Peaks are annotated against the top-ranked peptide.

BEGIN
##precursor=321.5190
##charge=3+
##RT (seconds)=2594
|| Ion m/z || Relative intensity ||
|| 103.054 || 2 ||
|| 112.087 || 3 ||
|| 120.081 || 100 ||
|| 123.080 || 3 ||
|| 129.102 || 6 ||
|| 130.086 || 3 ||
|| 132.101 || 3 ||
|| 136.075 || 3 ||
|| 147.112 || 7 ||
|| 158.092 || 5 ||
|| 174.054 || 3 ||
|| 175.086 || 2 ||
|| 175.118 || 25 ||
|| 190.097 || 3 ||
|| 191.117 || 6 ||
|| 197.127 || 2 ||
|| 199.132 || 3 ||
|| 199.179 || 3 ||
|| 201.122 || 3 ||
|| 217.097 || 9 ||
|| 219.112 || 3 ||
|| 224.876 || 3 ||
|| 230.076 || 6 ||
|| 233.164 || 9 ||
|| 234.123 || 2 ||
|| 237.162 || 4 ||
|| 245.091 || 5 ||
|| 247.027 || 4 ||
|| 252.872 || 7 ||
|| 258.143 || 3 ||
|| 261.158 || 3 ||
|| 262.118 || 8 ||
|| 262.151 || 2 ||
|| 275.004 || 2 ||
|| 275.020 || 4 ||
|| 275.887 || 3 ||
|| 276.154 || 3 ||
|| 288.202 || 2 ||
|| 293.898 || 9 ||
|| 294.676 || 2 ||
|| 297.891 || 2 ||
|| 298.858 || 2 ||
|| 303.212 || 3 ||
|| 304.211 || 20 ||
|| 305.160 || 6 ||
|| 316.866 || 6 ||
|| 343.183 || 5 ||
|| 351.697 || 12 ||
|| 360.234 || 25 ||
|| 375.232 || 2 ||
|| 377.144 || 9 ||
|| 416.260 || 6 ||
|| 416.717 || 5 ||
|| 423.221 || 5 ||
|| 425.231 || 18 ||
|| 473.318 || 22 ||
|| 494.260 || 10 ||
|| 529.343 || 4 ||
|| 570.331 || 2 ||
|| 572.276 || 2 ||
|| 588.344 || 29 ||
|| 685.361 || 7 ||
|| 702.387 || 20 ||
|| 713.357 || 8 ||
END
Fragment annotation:
- 175.118: y(1)
- 303.212: y(2)
- 360.234: y(3)
- 473.318: y(4)
- 237.162: y(4)++
- 588.344: y(5)
- 294.676: y(5)++
- 702.387: y(6)
- 351.697: y(6)++
- 425.231: y(7)++
- 261.158: b(2)
- 158.092: y(1)-NH3
- 570.331: y(5)-H2O
- 685.361: y(6)-NH3
- 343.183: y(6)-NH3++
- 416.717: y(7)-NH3++
- 233.164: a(2)
- 230.076: internal ND
- 234.123: internal FN-CO
- 262.118: internal FN
- 377.144: internal FND
- 112.087: Imm-R-NH3
- 120.081: Imm-F
Plausible peptides:
1. LFNDLGKR, 99%
Modifications: none
Formula: C43H71N13O12
Monoisotopic mass: 961.5345 Da
Bonds covered: 7 of 7
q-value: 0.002
Stretches of unproven order: none

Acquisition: Digestion of the proteins employed trypsin. The data come from Q Exactive HF.